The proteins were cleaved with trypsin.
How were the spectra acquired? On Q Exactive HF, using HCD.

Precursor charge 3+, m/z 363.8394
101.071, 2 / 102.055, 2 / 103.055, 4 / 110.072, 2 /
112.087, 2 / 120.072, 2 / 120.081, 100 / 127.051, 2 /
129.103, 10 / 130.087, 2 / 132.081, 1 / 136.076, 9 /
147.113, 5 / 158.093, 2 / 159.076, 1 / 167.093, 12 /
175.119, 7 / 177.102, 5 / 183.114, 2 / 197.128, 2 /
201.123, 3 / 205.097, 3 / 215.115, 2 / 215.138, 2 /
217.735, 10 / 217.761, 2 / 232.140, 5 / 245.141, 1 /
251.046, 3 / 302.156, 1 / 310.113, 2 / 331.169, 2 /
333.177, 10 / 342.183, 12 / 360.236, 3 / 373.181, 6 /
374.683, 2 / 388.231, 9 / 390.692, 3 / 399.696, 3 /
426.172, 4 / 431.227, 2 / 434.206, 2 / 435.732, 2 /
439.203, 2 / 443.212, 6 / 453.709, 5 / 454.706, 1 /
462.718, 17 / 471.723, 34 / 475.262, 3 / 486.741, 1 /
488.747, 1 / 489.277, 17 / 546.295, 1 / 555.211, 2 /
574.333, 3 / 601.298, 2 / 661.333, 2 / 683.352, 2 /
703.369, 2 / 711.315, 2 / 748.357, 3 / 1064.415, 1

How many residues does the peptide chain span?
Residues: 10.

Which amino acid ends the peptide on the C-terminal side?
R, arginine.

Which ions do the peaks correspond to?
immonium H	110.072
immonium R-NH3	112.087
immonium F	120.081
y1-NH3+	158.093
internal-TG	159.076
y1+	175.119
a2+	177.102
b2+	205.097
y2-NH3+	215.115
y2+	232.140
y5++	245.141
internal-DH[Carbamidomethyl]	310.113
y6-H2O++	333.177
y6++	342.183
y4+	388.231
y7-H2O++	390.692
y7++	399.696
y8-H2O++	434.206
y8++	443.212
y9-H2O++	462.718
y9++	471.723
y5+	489.277
y6+	683.352

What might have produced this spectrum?
FGSDH[Carbamidomethyl]TGVGR, 0.90

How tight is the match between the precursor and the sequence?
Since the calculated m/z is 363.8406, the error works out to -3.3 ppm.

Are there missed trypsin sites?
None were missed.

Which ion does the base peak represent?
The ion observed at m/z 120.081 is immonium F. It represents the immonium ion of phenylalanine.